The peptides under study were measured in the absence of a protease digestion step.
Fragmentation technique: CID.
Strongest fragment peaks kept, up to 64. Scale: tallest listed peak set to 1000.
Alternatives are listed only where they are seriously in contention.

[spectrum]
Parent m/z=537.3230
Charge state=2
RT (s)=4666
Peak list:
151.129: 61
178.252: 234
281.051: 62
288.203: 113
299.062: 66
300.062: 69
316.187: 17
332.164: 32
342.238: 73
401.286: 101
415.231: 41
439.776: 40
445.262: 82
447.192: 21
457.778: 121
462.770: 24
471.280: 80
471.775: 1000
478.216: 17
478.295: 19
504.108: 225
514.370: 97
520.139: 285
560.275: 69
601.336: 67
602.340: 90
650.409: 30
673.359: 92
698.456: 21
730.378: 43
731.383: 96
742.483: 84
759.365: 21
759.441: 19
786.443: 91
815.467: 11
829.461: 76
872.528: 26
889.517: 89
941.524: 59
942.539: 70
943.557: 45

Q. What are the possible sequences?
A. AIM(ox)DLLLRL 85% / ALM(ox)DLLLRL 15%
The I/L forms fit the peaks equally well.

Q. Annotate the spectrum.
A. y2 +RL 288.20; y3 +L 401.29; y4 +L 514.37; y6 +DL 742.48; y7 +M(ox) 889.52; y7++ 445.26; b3 +AIM(ox) 332.16; b4 +D 447.19; b5 +L 560.28; b6 +L 673.36; b7 +L 786.44; b8 +R 942.54; b8++ 471.78; b8-H2O++ 462.77
Another precursor seems to contribute: VLM(ox)LQEPLL [z=2] - y3 342.24; y4 471.28; b5 601.34; b6 730.38